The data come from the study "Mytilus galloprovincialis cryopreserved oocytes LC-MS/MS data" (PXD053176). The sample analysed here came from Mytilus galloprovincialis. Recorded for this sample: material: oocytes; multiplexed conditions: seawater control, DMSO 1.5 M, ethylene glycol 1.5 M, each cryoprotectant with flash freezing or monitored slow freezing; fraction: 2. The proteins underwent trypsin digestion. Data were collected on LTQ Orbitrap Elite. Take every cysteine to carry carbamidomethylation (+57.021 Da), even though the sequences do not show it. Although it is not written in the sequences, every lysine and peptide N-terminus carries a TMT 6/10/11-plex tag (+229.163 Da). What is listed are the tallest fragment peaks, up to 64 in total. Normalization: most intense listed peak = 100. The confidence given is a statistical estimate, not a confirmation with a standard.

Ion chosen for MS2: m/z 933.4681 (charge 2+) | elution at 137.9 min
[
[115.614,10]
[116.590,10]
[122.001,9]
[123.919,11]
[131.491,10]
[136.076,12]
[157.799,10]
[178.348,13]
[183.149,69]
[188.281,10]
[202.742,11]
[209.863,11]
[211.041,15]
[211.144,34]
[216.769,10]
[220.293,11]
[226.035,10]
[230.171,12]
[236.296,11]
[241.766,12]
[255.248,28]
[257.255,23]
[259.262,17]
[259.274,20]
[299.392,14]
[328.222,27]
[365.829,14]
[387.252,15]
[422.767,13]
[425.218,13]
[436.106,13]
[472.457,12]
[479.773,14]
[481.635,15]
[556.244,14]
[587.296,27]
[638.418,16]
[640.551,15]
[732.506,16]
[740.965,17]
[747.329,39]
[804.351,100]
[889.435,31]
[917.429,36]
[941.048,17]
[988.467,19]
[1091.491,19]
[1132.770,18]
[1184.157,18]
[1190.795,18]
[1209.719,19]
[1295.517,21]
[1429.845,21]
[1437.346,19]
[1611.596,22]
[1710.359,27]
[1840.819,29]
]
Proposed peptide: DNQCGIATQASYPLV (confidence 90%)
Share of listed intensity explained: 27%; Bonds covered: 6 of 14; Source protein: Cathepsin L (MGAL_10B048562, A0A8B6ERX1); Position in protein: 351-365; Taxon: Mytilus galloprovincialis; Neutral mass: 1864.922 Da; Order not shown by the fragments: D1-Q3, T8-Y12, P13-V15
Peak labels:
[
[115.614,10] unknown
[116.590,10] unknown
[122.001,9] unknown
[123.919,11] unknown
[131.491,10] unknown
[136.076,12] immonium Y
[157.799,10] unknown
[178.348,13] unknown
[183.149,69] unknown
[188.281,10] unknown
[202.742,11] unknown
[209.863,11] unknown
[211.041,15] unknown
[211.144,34] unknown
[216.769,10] unknown
[220.293,11] unknown
[226.035,10] unknown
[230.171,12] cleaved tag
[236.296,11] unknown
[241.766,12] unknown
[255.248,28] unknown
[257.255,23] unknown
[259.262,17] unknown
[259.274,20] unknown
[299.392,14] unknown
[328.222,27] y3
[365.829,14] unknown
[387.252,15] unknown
[422.767,13] unknown
[425.218,13] unknown
[436.106,13] unknown
[472.457,12] unknown
[479.773,14] unknown
[481.635,15] unknown
[556.244,14] unknown
[587.296,27] b3
[638.418,16] unknown
[640.551,15] unknown
[732.506,16] unknown
[740.965,17] unknown
[747.329,39] b4
[804.351,100] b5
[889.435,31] a6
[917.429,36] b6
[941.048,17] unknown
[988.467,19] b7
[1091.491,19] unknown
[1132.770,18] unknown
[1184.157,18] unknown
[1190.795,18] unknown
[1209.719,19] unknown
[1295.517,21] unknown
[1429.845,21] unknown
[1437.346,19] unknown
[1611.596,22] unknown
[1710.359,27] unknown
[1840.819,29] unknown
]